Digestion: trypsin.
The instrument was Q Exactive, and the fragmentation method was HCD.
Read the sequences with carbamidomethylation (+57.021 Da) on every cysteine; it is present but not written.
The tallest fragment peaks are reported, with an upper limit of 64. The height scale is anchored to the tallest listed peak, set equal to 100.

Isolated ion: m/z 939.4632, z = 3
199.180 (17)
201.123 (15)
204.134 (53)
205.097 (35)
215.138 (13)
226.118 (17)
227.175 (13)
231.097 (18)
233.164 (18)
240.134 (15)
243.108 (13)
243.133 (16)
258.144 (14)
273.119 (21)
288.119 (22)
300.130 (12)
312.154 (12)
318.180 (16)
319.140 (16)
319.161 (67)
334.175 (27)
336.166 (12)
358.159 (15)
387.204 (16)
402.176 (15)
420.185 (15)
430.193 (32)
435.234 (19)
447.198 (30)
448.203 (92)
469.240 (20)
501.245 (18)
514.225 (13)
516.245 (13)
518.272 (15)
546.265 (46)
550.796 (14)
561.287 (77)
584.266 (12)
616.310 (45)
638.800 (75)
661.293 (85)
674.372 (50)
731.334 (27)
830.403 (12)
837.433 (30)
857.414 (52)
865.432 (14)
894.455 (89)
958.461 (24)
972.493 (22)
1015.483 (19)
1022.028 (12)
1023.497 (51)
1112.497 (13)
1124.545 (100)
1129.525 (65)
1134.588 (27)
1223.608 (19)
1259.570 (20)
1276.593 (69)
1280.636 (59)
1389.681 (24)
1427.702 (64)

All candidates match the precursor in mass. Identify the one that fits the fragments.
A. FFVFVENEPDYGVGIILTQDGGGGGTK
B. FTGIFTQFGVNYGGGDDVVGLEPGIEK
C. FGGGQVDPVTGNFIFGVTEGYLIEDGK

C
The matched b and y ions number 0 for A, 0 for B and 23 for C.

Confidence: 0.99
Assigned peaks:
* 199.180 = internal-LI-CO
* 201.123 = internal-VT
* 204.134 = y2
* 205.097 = b2
* 215.138 = internal-IE-CO
* 227.175 = internal-LI
* 231.097 = internal-TE
* 240.134 = internal-VTG-H2O
* 243.108 = internal-GGQ
* 243.133 = internal-IE
* 258.144 = internal-VTG
* 273.119 = internal-TGN
* 288.119 = internal-TEG
* 300.130 = internal-GGGQ
* 312.154 = internal-VDP
* 318.180 = internal-IFG
* 319.140 = b4
* 319.161 = y3
* 334.175 = internal-GYL
* 358.159 = internal-IED
* 420.185 = internal-TGNF
* 430.193 = y4-H2O
* 447.198 = b5
* 448.203 = y4
* 469.240 = internal-PVTGN
* 518.272 = a6
* 546.265 = b6
* 561.287 = y5
* 616.310 = internal-PVTGNF
* 661.293 = b7
* 674.372 = y6
* 837.433 = y7
* 857.414 = b9
* 894.455 = y8
* 958.461 = b10
* 1015.483 = b11
* 1023.497 = y9
* 1112.497 = b12-NH3
* 1124.545 = y10
* 1129.525 = b12
* 1223.608 = y11
* 1259.570 = b13-NH3
* 1276.593 = b13
* 1280.636 = y12
* 1389.681 = b14
* 1427.702 = y13